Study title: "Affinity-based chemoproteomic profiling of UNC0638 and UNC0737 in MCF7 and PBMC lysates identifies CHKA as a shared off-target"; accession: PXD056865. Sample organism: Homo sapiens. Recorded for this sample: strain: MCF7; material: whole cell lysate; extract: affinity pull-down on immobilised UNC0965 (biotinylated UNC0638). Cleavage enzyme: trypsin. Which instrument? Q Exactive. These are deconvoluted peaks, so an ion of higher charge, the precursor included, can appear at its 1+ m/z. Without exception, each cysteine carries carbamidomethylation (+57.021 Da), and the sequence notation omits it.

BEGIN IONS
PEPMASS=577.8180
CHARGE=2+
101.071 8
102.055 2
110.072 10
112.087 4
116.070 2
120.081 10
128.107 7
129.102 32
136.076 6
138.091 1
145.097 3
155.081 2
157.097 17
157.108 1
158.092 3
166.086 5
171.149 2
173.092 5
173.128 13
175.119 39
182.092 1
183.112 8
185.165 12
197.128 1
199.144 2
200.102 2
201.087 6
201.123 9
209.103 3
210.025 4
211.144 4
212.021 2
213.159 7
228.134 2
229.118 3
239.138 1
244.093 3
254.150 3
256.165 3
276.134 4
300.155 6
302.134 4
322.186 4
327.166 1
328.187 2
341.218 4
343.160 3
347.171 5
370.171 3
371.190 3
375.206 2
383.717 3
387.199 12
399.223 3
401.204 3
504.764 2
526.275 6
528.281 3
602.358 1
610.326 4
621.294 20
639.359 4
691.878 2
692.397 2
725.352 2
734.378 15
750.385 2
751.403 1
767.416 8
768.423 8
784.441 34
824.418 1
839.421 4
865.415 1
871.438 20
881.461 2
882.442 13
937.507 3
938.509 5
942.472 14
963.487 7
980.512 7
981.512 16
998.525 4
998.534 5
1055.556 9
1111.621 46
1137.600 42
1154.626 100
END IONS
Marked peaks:
m/z 175.119: y1
m/z 621.294: y7
m/z 734.378: y8
m/z 871.438: y9
m/z 942.472: y10
m/z 1055.556: y11
m/z 528.281: y11 2+
m/z 213.159: b2
m/z 980.512: b11
m/z 157.108: y1-H2O
m/z 158.092: y1-NH3
m/z 185.165: a2
m/z 1154.626: prec
m/z 228.134: internal LGG
m/z 322.186: internal LAH
m/z 110.072: imm(H)
m/z 112.087: imm(R-NH3)
Assignment: VLAHLGGGSTSR
Estimated probability: 99%
Lower-ranked matches: n/a
Monoisotopic mass: 1153.6204 Da
Precursor error: +0.9 ppm
Matched intensity: 38%
Cleavages seen: 6 of 11
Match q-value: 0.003
Residues whose order the peaks leave open: G6-S11